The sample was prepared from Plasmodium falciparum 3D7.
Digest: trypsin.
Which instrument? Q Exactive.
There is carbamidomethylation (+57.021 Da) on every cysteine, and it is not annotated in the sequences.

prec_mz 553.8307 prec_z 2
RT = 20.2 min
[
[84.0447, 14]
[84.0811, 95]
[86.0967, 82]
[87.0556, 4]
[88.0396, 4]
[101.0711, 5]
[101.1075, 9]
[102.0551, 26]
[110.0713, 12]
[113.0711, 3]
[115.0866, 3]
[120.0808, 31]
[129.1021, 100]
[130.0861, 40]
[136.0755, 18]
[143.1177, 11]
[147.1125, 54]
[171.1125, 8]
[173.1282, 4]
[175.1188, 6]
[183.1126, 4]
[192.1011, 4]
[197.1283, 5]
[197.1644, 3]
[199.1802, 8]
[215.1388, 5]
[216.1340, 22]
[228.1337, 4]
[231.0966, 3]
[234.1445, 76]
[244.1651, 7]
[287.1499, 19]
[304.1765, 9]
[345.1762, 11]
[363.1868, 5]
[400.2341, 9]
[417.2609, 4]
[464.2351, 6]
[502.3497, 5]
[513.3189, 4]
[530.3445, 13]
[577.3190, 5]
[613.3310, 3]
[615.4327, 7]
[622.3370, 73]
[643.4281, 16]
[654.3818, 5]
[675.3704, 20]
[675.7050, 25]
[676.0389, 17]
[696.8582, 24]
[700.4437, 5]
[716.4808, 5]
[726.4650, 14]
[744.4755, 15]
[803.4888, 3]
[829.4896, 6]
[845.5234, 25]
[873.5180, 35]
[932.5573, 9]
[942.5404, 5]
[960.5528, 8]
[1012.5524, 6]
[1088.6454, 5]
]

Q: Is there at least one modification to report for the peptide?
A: No modifications to list.

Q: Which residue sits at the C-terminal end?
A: K = lysine.

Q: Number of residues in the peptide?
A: Number of residues: 9.

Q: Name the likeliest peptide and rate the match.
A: FRLILTESK 99%

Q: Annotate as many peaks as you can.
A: y1-H2O 129.1021, immonium K-NH3 84.0811, immonium L/I 86.0967, y2 234.1445, y1 147.1125, y1-NH3 130.0861, b7 873.5180, immonium F 120.0808, immonium E 102.0551, a7 845.5234, y2-H2O 216.1340, b2-NH3 287.1499, b5 643.4281, b6 744.4755, immonium E-H2O 84.0447, b6-H2O 726.4650, b4 530.3445, y3-H2O 345.1762, b2 304.1765, immonium K 101.1075, b3-NH3 400.2341, a8 932.5573, b8 960.5528, a5 615.4327, y4 464.2351, y3 363.1868, a4 502.3497, a6 716.4808, y5 577.3190, b8-H2O 942.5404, LT internal 215.1388, LT-H2O internal 197.1283, b4-NH3 513.3189, b3 417.2609, y7 803.4888, TE internal 231.0966

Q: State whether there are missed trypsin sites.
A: 1, on the C-terminal side of R2.

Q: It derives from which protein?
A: 40S ribosomal protein S15 (PF3D7_1358800, Q8IDB0), residues 113 to 121.

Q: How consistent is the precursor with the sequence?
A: Calculation gives m/z 553.8320, hence an error of -2.4 ppm.

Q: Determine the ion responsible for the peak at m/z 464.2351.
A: The signal at m/z 464.2351 corresponds to y4, namely the last 4 residues (TESK), charge 1+.